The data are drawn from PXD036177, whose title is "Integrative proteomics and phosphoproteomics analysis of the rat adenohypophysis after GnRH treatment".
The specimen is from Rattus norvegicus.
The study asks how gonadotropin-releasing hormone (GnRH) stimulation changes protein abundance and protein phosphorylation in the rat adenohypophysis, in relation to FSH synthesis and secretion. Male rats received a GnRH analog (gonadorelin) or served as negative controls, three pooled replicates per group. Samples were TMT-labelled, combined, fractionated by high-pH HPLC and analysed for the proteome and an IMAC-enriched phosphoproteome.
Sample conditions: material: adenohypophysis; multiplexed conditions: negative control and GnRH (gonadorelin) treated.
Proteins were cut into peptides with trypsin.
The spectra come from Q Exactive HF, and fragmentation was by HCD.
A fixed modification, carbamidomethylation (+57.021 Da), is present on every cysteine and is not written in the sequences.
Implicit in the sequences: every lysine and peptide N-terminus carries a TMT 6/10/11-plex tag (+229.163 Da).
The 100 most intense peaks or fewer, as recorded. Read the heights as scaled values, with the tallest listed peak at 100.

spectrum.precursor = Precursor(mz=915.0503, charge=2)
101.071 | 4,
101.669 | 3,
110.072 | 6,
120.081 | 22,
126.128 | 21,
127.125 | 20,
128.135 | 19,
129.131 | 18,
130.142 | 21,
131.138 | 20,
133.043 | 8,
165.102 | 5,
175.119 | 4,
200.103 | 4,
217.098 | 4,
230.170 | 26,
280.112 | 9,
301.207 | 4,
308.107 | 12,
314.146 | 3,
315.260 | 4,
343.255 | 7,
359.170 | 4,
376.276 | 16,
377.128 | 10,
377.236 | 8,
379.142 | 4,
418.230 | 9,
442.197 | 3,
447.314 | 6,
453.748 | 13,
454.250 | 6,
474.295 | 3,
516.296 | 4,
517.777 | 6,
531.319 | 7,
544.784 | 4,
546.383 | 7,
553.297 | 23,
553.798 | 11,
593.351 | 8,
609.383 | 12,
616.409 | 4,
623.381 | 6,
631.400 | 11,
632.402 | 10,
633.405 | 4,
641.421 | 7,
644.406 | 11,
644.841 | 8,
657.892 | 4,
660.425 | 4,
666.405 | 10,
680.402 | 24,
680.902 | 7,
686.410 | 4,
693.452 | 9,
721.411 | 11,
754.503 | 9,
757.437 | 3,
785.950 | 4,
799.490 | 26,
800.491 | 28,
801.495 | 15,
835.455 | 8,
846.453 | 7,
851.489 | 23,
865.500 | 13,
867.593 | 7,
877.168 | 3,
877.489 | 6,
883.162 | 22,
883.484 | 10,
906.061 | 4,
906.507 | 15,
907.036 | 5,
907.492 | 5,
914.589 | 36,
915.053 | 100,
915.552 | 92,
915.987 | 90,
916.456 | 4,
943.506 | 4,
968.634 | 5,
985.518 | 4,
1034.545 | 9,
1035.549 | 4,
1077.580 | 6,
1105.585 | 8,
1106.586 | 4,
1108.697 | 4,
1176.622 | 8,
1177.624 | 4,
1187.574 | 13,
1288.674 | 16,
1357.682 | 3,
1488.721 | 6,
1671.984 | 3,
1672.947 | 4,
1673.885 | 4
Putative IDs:
  SAQGIQELLNVAK (0.90)
PTMs: only the fixed ones; Precursor error: +2.0 ppm; Share of listed intensity explained: 32%; Cleavages seen: 7 of 12; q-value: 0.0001; Protein match: Ectonucleoside triphosphate diphosphohydrolase 6 (Entpd6, Q9ER31); Protein's organism: Rattus norvegicus; Measured neutral mass: 1828.086 Da; Order not shown by the fragments: S1-Q3, G4-I5, Q6-E7
Peak labels:
immonium Q: 101.071
reporter ion: 126.128
reporter ion: 127.125
reporter ion: 128.135
reporter ion: 129.131
reporter ion: 130.142
reporter ion: 131.138
cleaved tag: 230.170
y1: 376.276
y2: 447.314
b3: 516.296
y3: 546.383
y4: 660.425
b5: 686.410
prec^2+: 915.053
prec^2+ iso1: 915.552
b7: 943.506
Apparently also in the isolation window: IMGIPEDEQMGLLR [z=2] - y1 175.119, b2 474.295, b3 531.319, b4 644.406, y7 846.453, b7 985.518, y10 1187.574, y12 1357.682, y13 1488.721